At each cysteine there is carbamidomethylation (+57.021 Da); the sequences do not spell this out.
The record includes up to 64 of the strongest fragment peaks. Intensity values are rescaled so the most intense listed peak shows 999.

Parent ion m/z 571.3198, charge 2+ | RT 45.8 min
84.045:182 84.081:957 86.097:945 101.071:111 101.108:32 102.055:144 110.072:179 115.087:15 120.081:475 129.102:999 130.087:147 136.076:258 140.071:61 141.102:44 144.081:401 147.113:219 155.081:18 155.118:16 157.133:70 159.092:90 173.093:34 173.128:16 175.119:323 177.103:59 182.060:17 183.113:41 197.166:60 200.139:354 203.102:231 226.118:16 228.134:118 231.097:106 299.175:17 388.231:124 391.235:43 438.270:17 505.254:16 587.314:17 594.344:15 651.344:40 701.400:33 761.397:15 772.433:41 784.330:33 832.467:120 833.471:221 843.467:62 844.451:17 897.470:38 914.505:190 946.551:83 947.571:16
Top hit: NIAAAGAEGVLR, probability 90%
PTMs: none | Chemical formula: C48H84N16O16 | Monoisotopic mass: 1140.6251 Da | Precursor error: -0.1 ppm | Share of listed intensity explained: 31% | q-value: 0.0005 | Observed mass: 1140.625 Da | Order not shown by the fragments: N1-I2, G6-L11
Annotation: immonium L/I at 86.097, a(2) at 200.139, y(1) at 175.119, y(10) at 914.505, immonium E-18 at 84.045, immonium E at 102.055, b(2) at 228.134, y(9) at 843.467, y(8) at 772.433, y(10)-17 at 897.470, y(7) at 701.400, b(3) at 299.175

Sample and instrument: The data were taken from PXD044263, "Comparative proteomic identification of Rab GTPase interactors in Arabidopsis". Sample from Arabidopsis thaliana. Recorded for this sample: strain: Col-0; material: roots; treatment: naphthyl acetic acid; dose: 5 µM; time: 3 days after treatment (17 days growth); medium: 0.3x Murashige and Skoog, 1% sucrose, liquid; extract: anti-GFP co-immunoprecipitation of crosslinked microsomes. Digested with trypsin. Analysis was carried out on Q Exactive.